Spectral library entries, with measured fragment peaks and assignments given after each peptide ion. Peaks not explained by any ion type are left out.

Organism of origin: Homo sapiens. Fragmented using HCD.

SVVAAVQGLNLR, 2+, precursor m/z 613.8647
143.118: 33 "internal-VA-CO"
159.113: 53 "a2"
171.113: 37 "internal-VA"
175.119: 21 "y1"
187.107: 77 "b2"
242.150: 27 "internal-VAA"
286.176: 44 "b3"
339.201: 14 "b4-H2O"
341.217: 10 "internal-LNL"
357.216: 21 "b4"
402.246: 16 "y3"
410.240: 29 "b5-H2O"
428.252: 30 "b5"
515.329: 10 "y4"
572.352: 70 "y5"
700.410: 100 "y6"
799.480: 73 "y7"
870.513: 97 "y8"
941.551: 93 "y9"
1040.623: 38 "y10"
Reliability: near certain, 99%

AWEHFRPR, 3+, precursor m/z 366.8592
110.072: 31 "imm H"
112.088: 7 "imm R-NH3"
157.109: 12 "y1-H2O"
159.092: 28 "imm W"
175.120: 26 "y1"
230.130: 43 "a2"
249.099: 51 "internal-EH-H2O"
254.163: 12 "y2-H2O"
255.145: 8 "y2-NH3"
257.140: 5 "internal-HF-CO"
258.124: 18 "b2"
267.110: 17 "internal-EH"
272.173: 45 "y2"
285.135: 9 "internal-HF"
288.177: 10 "y4²⁺"
304.178: 7 "internal-FR"
348.192: 29 "y5-NH3²⁺"
356.705: 86 "y5²⁺"
396.167: 7 "internal-EHF-H2O"
411.249: 14 "y3-NH3"
412.221: 59 "y6-H2O²⁺"
414.178: 5 "internal-EHF"
421.227: 100 "y6²⁺"
428.274: 6 "y3"
453.190: 5 "internal-WEH"
505.756: 10 "y7-NH3²⁺"
514.266: 64 "y7²⁺"
558.317: 51 "y4-NH3"
570.282: 6 "internal-EHFR"
575.343: 24 "y4"
695.376: 10 "y5-NH3"
Reliability: near certain, 99%